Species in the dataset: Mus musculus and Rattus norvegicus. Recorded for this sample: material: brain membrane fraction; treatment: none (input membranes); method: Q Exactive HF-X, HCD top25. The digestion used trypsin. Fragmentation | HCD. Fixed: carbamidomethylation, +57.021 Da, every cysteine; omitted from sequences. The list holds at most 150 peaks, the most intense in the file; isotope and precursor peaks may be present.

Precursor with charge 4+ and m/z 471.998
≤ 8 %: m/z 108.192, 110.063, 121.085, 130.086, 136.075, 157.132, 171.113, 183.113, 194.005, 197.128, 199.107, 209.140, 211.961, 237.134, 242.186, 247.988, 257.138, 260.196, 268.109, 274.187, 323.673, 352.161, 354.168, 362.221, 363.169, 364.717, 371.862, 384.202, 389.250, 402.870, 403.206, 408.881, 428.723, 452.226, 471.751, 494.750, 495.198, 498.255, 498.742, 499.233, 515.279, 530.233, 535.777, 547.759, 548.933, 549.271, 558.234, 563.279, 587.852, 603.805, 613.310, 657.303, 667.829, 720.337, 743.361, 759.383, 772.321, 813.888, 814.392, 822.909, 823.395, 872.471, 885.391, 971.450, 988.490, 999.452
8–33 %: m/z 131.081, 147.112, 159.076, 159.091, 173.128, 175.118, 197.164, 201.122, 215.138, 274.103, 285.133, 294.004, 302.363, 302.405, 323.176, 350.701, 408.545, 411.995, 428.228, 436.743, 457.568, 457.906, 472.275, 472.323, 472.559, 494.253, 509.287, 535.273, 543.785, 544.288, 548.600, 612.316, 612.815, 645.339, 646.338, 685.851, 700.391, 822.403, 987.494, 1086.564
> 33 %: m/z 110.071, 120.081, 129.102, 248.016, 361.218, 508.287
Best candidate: KISADFHVDLNHFSVR
How sure: 99%
Modifications: none
Calculated monoisotopic mass: 1883.9642 Da
Explained intensity: 58%
Backbone bonds with an ion: 13 of 15
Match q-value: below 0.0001
Observed mass: 1883.963 Da
Order taken from the database: K1-I2, S3-A4
Ions assigned: 110.071: immonium H | 120.081: immonium F | 121.085: immonium F 13C | 131.081: internal SA-28 | 159.076: internal SA | 173.128: internal IS-28 | 175.118: y(1) | 183.113: internal IS-18 | 201.122: internal IS | 209.140: internal HV-28 | 237.134: internal HV | 242.186: b(2) | 257.138: internal FH-28 | 274.103: internal SAD | 274.187: y(2) | 285.133: internal FH | 323.176: y(5)(2+) | 323.673: y(5)(2+) 13C | 352.161: internal HVD | 361.218: y(3) | 362.221: y(3) 13C | 384.202: internal FHV | 408.545: y(10)(3+) | 408.881: y(10)(3+) 13C | 428.228: y(7)-17(2+) | 428.723: y(7)-17(2+) 13C | 436.743: y(7)(2+) | 457.568: y(11)(3+) | 457.906: y(11)(3+) 13C | 494.253: y(8)(2+) | 494.750: y(8)(2+) 13C | 498.255: b(5)-17 | 498.742: b(9)-17(2+) | 499.233: internal DFHV | 508.287: y(4) | 509.287: y(4) 13C | 515.279: b(5) | 535.273: y(9)-17(2+) | 535.777: y(9)-17(2+) 13C | 543.785: y(9)(2+) | 544.288: y(9)(2+) 13C | 548.600: y(14)(3+) | 548.933: y(14)(3+) 13C | 549.271: y(14)(3+) 13C2 | 603.805: y(10)-17(2+) | 612.316: y(10)(2+) | 612.815: y(10)(2+) 13C | 613.310: y(10)(2+) 13C2 | 645.339: y(5) | 646.338: y(5) 13C | 685.851: y(11)(2+) | 743.361: y(12)(2+) | 759.383: y(6) | 813.888: y(14)-17(2+) | 814.392: y(14)-17(2+) 13C | 822.403: y(14)(2+) | 822.909: y(14)(2+) 13C | 872.471: y(7) | 987.494: y(8) | 988.490: y(8) 13C | 1086.564: y(9)